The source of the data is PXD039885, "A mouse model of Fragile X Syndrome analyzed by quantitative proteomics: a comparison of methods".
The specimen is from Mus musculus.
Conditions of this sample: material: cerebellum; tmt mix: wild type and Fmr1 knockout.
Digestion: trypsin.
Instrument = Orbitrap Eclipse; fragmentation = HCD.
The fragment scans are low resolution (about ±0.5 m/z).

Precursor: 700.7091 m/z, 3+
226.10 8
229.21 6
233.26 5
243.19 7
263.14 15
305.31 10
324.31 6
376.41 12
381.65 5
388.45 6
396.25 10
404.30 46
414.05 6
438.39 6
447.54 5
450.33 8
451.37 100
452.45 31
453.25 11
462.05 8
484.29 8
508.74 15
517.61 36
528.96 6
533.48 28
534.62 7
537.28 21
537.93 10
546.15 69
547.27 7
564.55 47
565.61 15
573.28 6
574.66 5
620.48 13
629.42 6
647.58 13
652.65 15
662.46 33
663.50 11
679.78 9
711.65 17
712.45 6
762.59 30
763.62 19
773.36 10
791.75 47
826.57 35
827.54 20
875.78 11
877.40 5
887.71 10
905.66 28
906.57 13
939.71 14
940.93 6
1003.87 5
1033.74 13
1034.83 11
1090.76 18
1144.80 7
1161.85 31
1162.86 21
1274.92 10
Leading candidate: [TMTpro]-VEEENQGAIDM[Oxidation]IK[TMTpro]
Reliability: near certain
Other contenders: none found
Precursor mass error: -0.5 ppm
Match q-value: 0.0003
From protein: Cytospin-B (Specc1, Q5SXY1)
Species: Mus musculus
Observed mass: 2099.105 Da
What each peak is: 376.41 = a1; 404.30 = b1; 414.05 = y4(2+); 451.37 = y1; 452.45 = y1 M+1; 517.61 = b6(2+); 533.48 = b2; 546.15 = b7(2+); 564.55 = y2; 565.61 = y2 M+1; 662.46 = b3; 663.50 = b3 M+1; 711.65 = y3; 791.75 = b4; 826.57 = y4; 827.54 = y4 M+1; 887.71 = b5-H2O; 905.66 = b5; 906.57 = b5 M+1; 939.71 = y5; 1033.74 = b6; 1090.76 = b7; 1161.85 = b8; 1162.86 = b8 M+1; 1274.92 = b9